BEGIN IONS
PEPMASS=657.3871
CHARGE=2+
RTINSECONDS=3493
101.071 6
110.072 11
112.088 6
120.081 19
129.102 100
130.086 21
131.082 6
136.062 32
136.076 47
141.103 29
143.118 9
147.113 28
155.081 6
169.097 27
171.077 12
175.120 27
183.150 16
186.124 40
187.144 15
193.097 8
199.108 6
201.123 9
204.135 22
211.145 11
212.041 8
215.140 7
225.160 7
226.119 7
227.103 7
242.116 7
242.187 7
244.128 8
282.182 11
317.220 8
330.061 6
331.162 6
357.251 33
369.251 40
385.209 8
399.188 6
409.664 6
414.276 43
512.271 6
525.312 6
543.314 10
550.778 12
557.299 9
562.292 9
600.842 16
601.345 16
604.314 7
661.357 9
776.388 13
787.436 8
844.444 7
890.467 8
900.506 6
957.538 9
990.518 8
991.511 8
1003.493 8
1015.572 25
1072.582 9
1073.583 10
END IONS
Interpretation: IKDLSTIE[Carbamidomethyl]PLK
Confidence in the match: very low
Lower-ranked matches: LKDISTLE[Carbamidomethyl]PLK - very low; IKDLSTIEPLK[Carbamidomethyl] - very low
Precursor neutral mass: 1312.760 Da
Peak labels (first sequence): 147.11 y(1) +K; 357.25 y(3) +PL; 543.31 y(4) +E[Carbamidomethyl]; 1072.58 y(9); 600.84 y(10)++ +K; 242.19 b(2) +IK; 957.54 b(8); 129.10 y(1)-H2O; 130.09 y(1)-NH3; 525.31 y(4)-H2O; 225.16 b(2)-NH3; 601.35 y(10)++ isotope; 1073.58 y(9) isotope

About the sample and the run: Organisms in this study: Escherichia coli and Homo sapiens. Experimental condition: strain: HEK-293; material: cells; method: Q Exactive, data-dependent HCD, unlabeled. The digestion used trypsin. The method of fragmentation was HCD.